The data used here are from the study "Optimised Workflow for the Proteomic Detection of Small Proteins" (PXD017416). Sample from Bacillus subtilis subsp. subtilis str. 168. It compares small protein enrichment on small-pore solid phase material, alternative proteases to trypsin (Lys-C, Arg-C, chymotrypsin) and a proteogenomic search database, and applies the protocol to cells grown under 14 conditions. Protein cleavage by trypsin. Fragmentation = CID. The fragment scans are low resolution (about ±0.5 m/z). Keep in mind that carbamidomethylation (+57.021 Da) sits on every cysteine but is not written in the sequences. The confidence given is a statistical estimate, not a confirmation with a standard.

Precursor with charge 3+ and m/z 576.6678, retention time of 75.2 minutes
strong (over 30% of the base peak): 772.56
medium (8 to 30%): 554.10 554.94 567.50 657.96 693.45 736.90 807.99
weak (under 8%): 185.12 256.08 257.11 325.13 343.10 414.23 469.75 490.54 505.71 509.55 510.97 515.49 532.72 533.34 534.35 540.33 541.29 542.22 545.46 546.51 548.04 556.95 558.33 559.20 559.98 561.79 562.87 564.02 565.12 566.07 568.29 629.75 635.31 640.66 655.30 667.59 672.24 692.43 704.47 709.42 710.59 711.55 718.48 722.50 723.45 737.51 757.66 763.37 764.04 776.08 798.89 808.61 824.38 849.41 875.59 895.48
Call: LAASAGIGAAKVDTILEK (prob. 90%)
PTMs: none
Calculated mass: 1726.9829 Da
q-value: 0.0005
Protein's organism: Bacillus subtilis
Observed mass: 1726.982 Da
Stretches of unproven order: G6-K18
Peak labels: 185.12 (b2); 657.96 (y13++); 693.45 (y14++); 736.90 (y15++); 772.56 (y16++); 807.99 (y17++)